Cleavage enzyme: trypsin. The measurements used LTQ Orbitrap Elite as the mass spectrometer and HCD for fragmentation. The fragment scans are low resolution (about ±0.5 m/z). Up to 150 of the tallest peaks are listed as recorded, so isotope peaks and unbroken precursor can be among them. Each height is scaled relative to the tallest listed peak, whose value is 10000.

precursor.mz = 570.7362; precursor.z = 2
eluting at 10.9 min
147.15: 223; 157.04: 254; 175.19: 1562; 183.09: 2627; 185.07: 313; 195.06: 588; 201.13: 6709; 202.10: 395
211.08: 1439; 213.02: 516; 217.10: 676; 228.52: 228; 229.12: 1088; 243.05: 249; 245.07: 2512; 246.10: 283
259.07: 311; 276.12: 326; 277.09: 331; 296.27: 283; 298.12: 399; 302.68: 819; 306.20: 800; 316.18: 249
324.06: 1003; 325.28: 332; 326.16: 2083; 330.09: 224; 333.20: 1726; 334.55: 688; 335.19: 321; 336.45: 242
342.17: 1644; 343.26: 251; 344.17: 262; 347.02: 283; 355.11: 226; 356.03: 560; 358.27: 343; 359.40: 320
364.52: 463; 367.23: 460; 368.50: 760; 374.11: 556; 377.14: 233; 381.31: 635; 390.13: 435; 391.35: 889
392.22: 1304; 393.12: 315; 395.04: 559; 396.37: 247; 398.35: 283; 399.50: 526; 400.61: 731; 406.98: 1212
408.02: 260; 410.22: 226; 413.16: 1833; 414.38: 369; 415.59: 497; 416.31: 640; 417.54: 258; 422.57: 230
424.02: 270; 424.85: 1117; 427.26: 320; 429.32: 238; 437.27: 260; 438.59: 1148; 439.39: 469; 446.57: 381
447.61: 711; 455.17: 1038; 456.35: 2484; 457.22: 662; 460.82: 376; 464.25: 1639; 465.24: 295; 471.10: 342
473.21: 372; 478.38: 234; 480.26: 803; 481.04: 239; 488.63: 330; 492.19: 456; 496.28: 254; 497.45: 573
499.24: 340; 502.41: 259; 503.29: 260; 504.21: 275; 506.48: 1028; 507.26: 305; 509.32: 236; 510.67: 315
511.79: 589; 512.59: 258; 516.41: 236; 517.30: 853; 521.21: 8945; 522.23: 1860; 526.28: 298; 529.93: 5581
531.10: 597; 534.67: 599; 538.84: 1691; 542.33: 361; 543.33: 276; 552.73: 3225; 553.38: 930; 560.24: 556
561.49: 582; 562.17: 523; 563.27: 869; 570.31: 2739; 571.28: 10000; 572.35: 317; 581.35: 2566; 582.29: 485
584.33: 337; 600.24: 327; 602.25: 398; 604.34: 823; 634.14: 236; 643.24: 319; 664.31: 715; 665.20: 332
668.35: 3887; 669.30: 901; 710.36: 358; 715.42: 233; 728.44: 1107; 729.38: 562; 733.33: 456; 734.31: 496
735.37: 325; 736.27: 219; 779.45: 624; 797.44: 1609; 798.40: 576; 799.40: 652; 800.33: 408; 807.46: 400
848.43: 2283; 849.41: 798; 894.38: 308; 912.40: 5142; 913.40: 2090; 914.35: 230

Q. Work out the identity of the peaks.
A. y1 +R at 175.19, y2 +M at 306.20, y4 +GT at 464.25, y5 +G at 521.21, y6 +M[+15.9949] at 668.35, y7 +E at 797.44, y8 +D at 912.40, y9^2 +V at 506.48, b2 +EV at 229.12, b3 +D at 344.17, b4 +E at 473.21, b7 +M[+15.9949]GG at 734.31, y5-H2O at 503.29, y8-H2O at 894.38, b2-H2O at 211.08, b3-H2O at 326.16, b4-H2O at 455.17, b5-H2O at 602.25, a2 at 201.13, a3 at 316.18, y4 iso1 at 465.24, y5 iso1 at 522.23, y6 iso1 at 669.30, y7 iso1 at 798.40, y8 iso1 at 913.40

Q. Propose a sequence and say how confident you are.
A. EVDEM[+15.9949]GGTMR - high, 99%

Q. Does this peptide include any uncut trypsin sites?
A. Count: 0.

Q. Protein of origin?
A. CTP synthase (pyrG, B8I598, Ruminiclostridium cellulolyticum), residues 423 to 432.

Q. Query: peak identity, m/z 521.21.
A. At m/z 521.21 the ion is y5, which denotes the last 5 residues (GGTMR), charge 1+.